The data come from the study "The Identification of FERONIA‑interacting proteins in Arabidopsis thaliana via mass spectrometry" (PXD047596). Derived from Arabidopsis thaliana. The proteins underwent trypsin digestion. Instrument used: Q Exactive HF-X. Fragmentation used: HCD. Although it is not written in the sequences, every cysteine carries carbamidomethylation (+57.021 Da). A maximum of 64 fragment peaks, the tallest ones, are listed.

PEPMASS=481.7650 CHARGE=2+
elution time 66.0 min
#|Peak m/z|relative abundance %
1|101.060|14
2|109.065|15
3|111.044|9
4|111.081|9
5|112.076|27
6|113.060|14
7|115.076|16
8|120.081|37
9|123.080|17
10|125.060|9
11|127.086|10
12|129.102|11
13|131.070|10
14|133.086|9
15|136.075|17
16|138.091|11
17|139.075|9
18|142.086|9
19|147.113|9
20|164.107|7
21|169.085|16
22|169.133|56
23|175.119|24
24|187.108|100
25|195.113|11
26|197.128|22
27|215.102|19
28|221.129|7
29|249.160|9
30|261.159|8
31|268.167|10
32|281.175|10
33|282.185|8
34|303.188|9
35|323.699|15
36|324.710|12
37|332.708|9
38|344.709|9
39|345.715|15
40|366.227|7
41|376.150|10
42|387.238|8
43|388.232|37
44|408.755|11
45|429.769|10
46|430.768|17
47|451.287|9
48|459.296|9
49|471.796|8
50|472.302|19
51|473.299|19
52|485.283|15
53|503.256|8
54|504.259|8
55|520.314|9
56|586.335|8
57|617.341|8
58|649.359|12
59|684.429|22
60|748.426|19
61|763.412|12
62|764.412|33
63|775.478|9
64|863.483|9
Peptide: DVVEM[Oxidation]LLK (prob. 98%)
Elemental formula: C42H75N9O14S
Calculated mass: 961.5154 Da
Precursor error: +0.0 ppm
Intensity explained: 21%
Cleavages seen: 4 of 7
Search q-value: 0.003
Precursor neutral mass: 961.515 Da
Residues whose order the peaks leave open: D1-V2, M5-L7
Peaks accounted for: 129.102 (y1-H2O) | 147.113 (y1) | 187.108 (a2) | 215.102 (b2) | 520.314 (y4) | 649.359 (y5) | 684.429 (y6-CH4SO) | 748.426 (y6)